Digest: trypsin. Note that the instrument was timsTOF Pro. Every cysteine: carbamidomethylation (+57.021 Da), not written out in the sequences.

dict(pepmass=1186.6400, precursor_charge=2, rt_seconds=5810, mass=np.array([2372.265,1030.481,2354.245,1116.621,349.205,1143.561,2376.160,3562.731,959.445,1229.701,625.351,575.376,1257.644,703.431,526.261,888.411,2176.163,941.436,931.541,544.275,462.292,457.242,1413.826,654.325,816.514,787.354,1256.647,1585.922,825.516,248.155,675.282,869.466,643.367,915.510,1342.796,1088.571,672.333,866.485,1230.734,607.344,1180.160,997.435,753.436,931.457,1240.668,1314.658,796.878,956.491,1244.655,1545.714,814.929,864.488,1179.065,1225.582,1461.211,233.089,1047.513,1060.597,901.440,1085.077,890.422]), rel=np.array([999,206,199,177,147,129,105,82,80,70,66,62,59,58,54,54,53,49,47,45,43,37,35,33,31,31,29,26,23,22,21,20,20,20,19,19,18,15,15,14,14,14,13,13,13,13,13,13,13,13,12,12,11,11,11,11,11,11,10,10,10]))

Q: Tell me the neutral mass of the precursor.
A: Neutral mass: 2371.265 Da; formula: (m/z − 1.00728) × 2.

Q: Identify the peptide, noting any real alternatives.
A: LVPYAQDTAALLGQDLQLLTTK (prob. 0.90)

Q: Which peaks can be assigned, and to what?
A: y3 +TTK (349.205) | y4 +L (462.292) | y5 +L (575.376) | y6 +Q (703.431) | y7 +L (816.514) | y8 +D (931.541) | y10 +GQ (1116.621) | y11 +L (1229.701) | y12 +L (1342.796) | y13 +A (1413.826) | y15 +TA (1585.922)